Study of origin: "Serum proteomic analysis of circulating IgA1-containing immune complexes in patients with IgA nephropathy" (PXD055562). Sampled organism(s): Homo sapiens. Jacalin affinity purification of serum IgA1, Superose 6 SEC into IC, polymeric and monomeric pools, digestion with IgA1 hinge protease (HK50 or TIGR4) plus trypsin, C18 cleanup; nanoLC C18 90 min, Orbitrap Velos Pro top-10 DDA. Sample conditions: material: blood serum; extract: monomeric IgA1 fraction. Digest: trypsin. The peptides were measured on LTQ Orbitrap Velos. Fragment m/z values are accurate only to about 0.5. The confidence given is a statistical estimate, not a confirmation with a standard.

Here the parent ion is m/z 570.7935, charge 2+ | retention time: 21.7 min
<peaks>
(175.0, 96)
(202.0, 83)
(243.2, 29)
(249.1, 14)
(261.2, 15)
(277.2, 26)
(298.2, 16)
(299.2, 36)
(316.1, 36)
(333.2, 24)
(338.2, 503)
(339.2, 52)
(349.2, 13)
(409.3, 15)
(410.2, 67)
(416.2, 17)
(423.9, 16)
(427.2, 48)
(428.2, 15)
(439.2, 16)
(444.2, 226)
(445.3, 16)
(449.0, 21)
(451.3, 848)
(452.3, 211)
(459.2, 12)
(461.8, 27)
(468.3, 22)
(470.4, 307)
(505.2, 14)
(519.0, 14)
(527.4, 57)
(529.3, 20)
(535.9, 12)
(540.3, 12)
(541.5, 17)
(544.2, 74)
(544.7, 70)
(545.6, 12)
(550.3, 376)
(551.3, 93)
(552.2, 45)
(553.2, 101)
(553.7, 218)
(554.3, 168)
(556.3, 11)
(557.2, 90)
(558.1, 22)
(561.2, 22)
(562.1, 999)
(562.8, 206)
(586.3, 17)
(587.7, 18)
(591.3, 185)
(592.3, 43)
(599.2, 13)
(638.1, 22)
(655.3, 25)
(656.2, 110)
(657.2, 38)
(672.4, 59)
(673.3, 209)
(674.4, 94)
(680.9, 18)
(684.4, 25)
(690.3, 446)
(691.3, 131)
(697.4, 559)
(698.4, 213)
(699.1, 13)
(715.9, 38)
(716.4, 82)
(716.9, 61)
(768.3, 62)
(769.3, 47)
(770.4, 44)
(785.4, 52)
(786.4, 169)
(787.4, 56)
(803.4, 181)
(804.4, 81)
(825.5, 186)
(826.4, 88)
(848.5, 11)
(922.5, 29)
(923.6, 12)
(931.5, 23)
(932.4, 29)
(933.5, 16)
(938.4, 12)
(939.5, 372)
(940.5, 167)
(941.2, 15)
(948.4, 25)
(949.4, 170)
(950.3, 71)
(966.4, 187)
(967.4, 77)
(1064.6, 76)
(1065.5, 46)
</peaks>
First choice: SNNQFVLYR
Match confidence: 0.99
Elemental formula: C51H77N15O15
Intensity explained: 77%
Backbone bonds with an ion: 8 of 8
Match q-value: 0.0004
From protein: Kininogen-1 (KNG1, P01042)
Protein positions: 50-58
Protein's organism: Homo sapiens
Precursor neutral mass: 1139.572 Da
Peptide ends: one end was not made by the enzyme
Peak assignments: 175.0 y1, 202.0 b2, 299.2 b3-NH3, 316.1 b3, 338.2 y2, 427.2 b4-NH3, 428.2 b4-NH3 isotope, 444.2 b4, 445.3 b4 isotope, 451.3 y3, 452.3 y3 isotope, 470.4 y7 2+, 527.4 y8 2+, 550.3 y4, 551.3 y4 isotope, 562.1 prec-H2O 2+, 591.3 b5, 592.3 b5 isotope, 672.4 b6-H2O, 673.3 b6-NH3, 674.4 b6-NH3 isotope, 690.3 b6, 691.3 b6 isotope, 697.4 y5, 698.4 y5 isotope, 785.4 b7-H2O, 786.4 b7-NH3, 787.4 b7-NH3 isotope, 803.4 b7, 804.4 b7 isotope, 825.5 y6, 826.4 y6 isotope, 922.5 y7-NH3, 923.6 y7-NH3 isotope, 939.5 y7, 940.5 y7 isotope, 948.4 b8-H2O, 949.4 b8-NH3, 950.3 b8-NH3 isotope, 966.4 b8, 967.4 b8 isotope